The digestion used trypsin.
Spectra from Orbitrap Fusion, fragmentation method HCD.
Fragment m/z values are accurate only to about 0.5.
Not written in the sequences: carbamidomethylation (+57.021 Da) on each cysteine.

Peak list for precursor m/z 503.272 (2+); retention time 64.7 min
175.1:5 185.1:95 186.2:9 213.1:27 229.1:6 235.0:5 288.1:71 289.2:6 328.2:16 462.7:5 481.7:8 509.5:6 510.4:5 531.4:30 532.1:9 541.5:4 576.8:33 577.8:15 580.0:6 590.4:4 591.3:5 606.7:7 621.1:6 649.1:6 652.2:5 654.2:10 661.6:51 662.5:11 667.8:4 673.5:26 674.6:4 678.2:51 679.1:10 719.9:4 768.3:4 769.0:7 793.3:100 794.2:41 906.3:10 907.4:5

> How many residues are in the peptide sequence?
Number of residues: 9.

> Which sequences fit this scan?
VIDFGADIR - 99%

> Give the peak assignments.
175.1,y1
185.1,a2
213.1,b2
288.1,y2
328.2,b3
531.4,y5
678.2,y6
679.1,y6+i
793.3,y7
794.2,y7+i
906.3,y8
907.4,y8+i

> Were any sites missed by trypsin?
Zero missed sites.

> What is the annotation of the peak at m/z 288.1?
The peak at m/z 288.1 is the ion y2, which here means the last 2 residues (IR), charge 1+.

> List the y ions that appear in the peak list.
y1, y2, y5, y6, y7 and y8.